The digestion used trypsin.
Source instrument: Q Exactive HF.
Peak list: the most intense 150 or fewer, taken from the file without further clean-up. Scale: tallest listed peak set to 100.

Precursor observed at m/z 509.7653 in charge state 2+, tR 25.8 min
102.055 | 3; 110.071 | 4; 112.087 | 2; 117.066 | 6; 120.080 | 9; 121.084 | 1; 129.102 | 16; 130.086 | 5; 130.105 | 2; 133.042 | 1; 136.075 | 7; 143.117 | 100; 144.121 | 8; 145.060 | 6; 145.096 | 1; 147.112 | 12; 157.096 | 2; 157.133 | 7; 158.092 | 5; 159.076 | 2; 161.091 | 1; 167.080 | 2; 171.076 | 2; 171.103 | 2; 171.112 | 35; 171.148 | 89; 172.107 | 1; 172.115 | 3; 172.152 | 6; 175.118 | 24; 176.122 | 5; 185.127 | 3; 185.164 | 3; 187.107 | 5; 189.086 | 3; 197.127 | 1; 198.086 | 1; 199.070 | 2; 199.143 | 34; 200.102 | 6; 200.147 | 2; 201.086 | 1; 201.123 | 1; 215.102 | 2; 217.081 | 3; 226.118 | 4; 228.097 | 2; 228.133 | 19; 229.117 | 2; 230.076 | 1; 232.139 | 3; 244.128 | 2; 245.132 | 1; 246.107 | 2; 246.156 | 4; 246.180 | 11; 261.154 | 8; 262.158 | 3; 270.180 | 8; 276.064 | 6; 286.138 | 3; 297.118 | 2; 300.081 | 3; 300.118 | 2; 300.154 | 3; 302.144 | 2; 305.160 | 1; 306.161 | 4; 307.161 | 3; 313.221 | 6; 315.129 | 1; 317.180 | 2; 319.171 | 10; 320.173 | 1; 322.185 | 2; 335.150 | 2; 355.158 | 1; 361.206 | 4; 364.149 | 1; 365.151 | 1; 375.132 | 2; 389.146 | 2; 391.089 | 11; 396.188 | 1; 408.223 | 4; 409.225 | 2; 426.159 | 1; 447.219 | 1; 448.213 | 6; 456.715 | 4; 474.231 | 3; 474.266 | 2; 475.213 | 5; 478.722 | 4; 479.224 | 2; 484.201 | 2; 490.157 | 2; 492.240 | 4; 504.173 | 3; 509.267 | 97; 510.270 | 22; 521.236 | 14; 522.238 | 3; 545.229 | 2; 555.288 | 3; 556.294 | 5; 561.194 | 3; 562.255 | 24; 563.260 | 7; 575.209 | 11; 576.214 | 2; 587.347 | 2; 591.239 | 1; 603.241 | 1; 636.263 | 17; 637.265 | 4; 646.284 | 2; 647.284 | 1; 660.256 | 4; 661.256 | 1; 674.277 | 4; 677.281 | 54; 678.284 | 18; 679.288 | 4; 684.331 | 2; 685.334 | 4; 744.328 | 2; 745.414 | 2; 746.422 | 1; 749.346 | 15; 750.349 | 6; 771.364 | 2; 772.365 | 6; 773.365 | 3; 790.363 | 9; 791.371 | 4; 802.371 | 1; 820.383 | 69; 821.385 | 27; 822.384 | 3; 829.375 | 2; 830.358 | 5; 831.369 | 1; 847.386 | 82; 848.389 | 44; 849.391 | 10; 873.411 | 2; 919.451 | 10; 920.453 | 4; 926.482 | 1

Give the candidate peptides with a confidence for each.
VVALDC[+57.0215]DVK
How sure: very strong, 99%
Alternatives: none

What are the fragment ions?
129.10 -> y1-H2O, 130.09 -> y1-NH3, 130.11 -> y1-H2O iso1, 133.04 -> immonium C(cam), 147.11 -> y1, 171.15 -> a2, 172.15 -> a2 iso1, 199.14 -> b2, 200.15 -> b2 iso1, 246.18 -> y2, 270.18 -> b3, 300.15 -> ALD internal, 361.21 -> y3, 375.13 -> C[+57.0215]DV internal, 389.15 -> LDC[+57.0215] internal, 391.09 -> DC[+57.0215]D internal, 490.16 -> DC[+57.0215]DV internal, 504.17 -> LDC[+57.0215]D internal, 521.24 -> y4, 522.24 -> y4 iso1, 636.26 -> y5, 637.27 -> y5 iso1, 749.35 -> y6, 750.35 -> y6 iso1, 802.37 -> y7-H2O, 820.38 -> y7, 821.39 -> y7 iso1, 822.38 -> y7 iso2, 919.45 -> y8, 920.45 -> y8 iso1

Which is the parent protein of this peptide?
transketolase (LOC116305455, A0A6P8IW28, Actinia tenebrosa), residues 339 to 347.

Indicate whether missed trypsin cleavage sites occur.
No missed cleavages.